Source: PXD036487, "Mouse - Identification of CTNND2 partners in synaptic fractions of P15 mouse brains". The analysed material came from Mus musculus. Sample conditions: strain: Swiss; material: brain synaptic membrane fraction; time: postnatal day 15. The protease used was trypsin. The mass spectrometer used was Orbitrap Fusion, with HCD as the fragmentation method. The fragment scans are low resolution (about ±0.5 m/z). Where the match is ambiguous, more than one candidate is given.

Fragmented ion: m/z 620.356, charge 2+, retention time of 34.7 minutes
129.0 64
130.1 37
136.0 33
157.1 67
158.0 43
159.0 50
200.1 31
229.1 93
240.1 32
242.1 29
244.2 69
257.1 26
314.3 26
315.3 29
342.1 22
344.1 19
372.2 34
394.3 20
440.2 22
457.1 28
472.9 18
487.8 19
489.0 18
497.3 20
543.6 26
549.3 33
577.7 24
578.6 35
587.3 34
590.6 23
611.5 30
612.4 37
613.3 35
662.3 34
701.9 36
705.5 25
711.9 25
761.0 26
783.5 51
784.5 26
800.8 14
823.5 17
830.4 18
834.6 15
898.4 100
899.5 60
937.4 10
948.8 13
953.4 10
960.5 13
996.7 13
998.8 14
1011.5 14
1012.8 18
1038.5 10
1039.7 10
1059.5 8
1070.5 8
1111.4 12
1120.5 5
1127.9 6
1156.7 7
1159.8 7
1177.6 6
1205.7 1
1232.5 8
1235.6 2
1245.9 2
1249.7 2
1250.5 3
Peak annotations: 244.2: y_2 +PK, 372.2: y_3 +K, 783.5: y_7, 898.4: y_8 +D, 1011.5: y_9 +L, 229.1: b_3 +GGN, 342.1: b_4 +L, 457.1: b_5 +D, 129.0: y_1-H2O, 440.2: b_5-NH3, 611.5: precursor-H2O^2, 784.5: y_7 M+1, 899.5: y_8 M+1
Proposed peptide: GGNLDGLLQKPK
Assignment confidence: confident
Elemental formula: C54H94N16O17
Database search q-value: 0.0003
From protein: PDZ domain-containing protein 2 (Pdzd2, E9Q1M1)
Species: Mus musculus
Observed mass: 1238.697 Da
Order taken from the database: G1-N3, G6-Q9, P11-K12